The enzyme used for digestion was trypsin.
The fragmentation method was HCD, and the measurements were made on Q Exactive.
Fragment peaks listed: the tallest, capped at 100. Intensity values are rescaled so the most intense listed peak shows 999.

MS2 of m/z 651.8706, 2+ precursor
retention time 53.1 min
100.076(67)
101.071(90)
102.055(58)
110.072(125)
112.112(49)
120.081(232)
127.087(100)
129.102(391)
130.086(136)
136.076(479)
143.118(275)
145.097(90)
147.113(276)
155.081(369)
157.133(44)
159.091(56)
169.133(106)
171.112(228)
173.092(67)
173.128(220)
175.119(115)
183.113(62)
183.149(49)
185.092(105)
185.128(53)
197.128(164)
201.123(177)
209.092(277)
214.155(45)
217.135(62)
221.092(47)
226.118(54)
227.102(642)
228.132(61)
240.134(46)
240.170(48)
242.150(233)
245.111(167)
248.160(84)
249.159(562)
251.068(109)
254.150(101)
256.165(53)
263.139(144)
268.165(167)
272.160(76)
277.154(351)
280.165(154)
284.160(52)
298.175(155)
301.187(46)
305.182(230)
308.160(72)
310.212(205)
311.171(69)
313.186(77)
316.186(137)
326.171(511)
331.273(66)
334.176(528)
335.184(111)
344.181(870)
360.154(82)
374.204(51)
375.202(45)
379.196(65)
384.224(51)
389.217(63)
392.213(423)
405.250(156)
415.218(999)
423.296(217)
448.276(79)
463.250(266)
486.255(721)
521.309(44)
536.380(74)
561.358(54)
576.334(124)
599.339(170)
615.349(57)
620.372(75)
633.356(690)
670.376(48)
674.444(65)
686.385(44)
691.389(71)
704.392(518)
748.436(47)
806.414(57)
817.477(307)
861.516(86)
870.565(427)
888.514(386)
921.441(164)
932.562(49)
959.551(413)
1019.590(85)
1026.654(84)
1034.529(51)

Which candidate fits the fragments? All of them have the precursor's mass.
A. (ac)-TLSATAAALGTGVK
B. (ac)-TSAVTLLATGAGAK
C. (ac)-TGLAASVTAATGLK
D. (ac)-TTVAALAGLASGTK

(D)

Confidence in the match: near certain
Fragment matches:
147.113 y1 +K
248.160 y2 +T
305.182 y3 +G
392.213 y4 +S
463.250 y5 +A
576.334 y6 +L
633.356 y7 +G
704.392 y8 +A
817.477 y9 +L
888.514 y10 +A
959.551 y11 +A
245.111 b2 +(ac)-TT
344.181 b3 +V
415.218 b4 +A
486.255 b5 +A
599.339 b6 +L
670.376 b7 +A
129.102 y1-H2O
130.086 y1-NH3
374.204 y4-H2O
615.349 y7-H2O
686.385 y8-H2O
227.102 b2-H2O
326.171 b3-H2O
316.186 a3
143.118 internal-VA-CO
157.133 internal-AL-CO
171.112 internal-VA
173.128 internal-TV-CO
183.113 internal-TV-H2O
185.128 internal-AL
201.123 internal-TV
242.150 internal-VAA
254.150 internal-TVA-H2O
256.165 internal-AAL
272.160 internal-TVA
313.186 internal-ALAG